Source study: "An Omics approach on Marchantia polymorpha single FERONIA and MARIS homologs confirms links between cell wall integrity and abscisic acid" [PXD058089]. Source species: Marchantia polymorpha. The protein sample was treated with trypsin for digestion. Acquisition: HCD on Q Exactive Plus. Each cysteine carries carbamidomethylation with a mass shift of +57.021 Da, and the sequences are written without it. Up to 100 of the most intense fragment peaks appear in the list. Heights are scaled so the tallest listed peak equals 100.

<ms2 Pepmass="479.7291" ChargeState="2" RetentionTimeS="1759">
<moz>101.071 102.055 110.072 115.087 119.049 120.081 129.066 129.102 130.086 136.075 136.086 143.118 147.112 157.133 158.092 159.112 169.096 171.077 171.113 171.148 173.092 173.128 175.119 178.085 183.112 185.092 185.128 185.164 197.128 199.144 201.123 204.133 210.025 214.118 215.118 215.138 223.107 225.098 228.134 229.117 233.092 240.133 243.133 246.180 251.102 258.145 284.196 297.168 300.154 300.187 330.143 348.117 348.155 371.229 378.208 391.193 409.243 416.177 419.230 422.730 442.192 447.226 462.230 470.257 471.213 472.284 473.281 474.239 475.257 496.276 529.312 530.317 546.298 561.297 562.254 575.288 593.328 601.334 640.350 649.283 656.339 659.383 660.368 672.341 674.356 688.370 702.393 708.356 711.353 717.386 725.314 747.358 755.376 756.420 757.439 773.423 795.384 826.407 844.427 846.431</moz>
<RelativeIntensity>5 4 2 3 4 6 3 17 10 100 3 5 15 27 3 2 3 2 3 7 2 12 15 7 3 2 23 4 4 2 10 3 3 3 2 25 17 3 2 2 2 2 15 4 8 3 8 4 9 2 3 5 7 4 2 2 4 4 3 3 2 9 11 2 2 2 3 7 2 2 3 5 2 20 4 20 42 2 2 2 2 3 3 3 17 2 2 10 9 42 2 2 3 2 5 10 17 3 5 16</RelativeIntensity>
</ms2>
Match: YSDPSYVK (99%)
PTMs: none | Elemental formula: C44H63N9O15 | Calculated mass: 957.4444 Da | Explained intensity: 36% | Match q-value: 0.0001 | Residues the ladder does not order: none
Assigned peaks:
129.102  y1-H2O
130.086  y1-NH3
136.075  Imm-Y
147.112  y1
223.107  a2
233.092  b2-H2O
246.180  y2
251.102  b2
297.168  y5 2+
330.143  internal PSY-H2O
348.117  b3-H2O
348.155  internal PSY
409.243  y3
447.226  internal PSYV
471.213  precursor-NH3 2+
496.276  y4
593.328  y5
708.356  y6
795.384  y7
Probably mixed in: IEGVVASER, 2+, precursor 480.26. Ions: y1 175.119, b2 243.133, b3 300.154, y3 391.193, y4 462.230, y5 561.297, y6 660.368, y7 717.386, y8 846.431